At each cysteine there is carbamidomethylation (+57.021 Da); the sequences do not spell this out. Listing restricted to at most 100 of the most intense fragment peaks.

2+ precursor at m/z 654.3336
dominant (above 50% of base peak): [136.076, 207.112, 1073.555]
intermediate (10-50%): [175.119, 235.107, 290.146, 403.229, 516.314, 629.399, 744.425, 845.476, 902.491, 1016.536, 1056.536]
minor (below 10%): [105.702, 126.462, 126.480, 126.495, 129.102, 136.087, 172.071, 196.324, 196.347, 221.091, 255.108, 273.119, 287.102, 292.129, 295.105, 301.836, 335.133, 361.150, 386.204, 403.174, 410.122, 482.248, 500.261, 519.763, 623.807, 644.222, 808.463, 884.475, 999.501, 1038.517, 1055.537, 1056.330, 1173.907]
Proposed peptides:
1. AYGNGTDLIIDR	high
Modified residues: none | Calculated mass: 1306.6517 Da | Precursor mass error: +0.7 ppm | Share of listed intensity explained: 90% | Bond coverage: 10 of 11 | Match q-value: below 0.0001 | Protein's organism: Sordaria macrospora | Measured neutral mass: 1306.653 Da | Order not shown by the fragments: A1-Y2
Identified fragments:
| m/z | ion |
|---|---|
| 136.08 | Y immonium |
| 172.07 | int. GN |
| 175.12 | y1 |
| 207.11 | a2 |
| 221.09 | int. YG |
| 235.11 | b2 |
| 273.12 | y2-17 |
| 290.15 | y2 |
| 292.13 | b3 |
| 335.13 | int. YGN |
| 386.20 | y3-17 |
| 403.23 | y3 |
| 500.26 | y9-17^2 |
| 516.31 | y4 |
| 629.40 | y5 |
| 744.43 | y6 |
| 845.48 | y7 |
| 884.48 | y8-18 |
| 902.49 | y8 |
| 999.50 | y9-17 |
| 1016.54 | y9 |
| 1056.54 | y10-17 |
| 1073.56 | y10 |

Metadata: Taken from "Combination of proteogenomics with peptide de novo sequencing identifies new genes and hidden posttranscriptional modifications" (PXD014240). The specimen is from Sordaria macrospora. The digestion used trypsin.